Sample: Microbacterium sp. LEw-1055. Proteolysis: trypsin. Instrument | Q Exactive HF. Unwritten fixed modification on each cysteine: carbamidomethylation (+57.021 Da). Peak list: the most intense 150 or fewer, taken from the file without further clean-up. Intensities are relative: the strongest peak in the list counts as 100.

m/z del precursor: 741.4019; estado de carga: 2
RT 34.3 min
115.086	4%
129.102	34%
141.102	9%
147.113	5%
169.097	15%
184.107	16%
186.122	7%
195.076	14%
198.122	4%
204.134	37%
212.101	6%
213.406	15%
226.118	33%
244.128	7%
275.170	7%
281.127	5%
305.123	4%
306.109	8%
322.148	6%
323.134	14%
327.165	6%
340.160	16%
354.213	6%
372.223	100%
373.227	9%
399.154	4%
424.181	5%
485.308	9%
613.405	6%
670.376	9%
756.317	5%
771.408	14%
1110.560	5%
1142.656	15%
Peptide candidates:
1. NPQTGEEIKIPAGK: 0.99
Mods: none | Molecular formula: C64H108N18O22 | Monoisotopic mass: 1480.7886 Da | Explained intensity: 85% | Bonds covered: 9 of 13 | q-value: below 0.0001
Matched peaks:
y1 147.113
y2 204.134
y3 275.170
y4 372.223
y5 485.308
y6 613.405
y11 1142.656
b2 212.101
b3 340.160
b7 756.317
b10 1110.560
y1-H2O 129.102
y2-H2O 186.122
y4-H2O 354.213
b2-NH3 195.076
b3-H2O 322.148
b3-NH3 323.134
b4-NH3 424.181
a2 184.107
internal-PA-CO 141.102
internal-PA 169.097
internal-PQ-CO 198.122
internal-PQ 226.118
internal-PQT 327.165
y4 M+1 373.227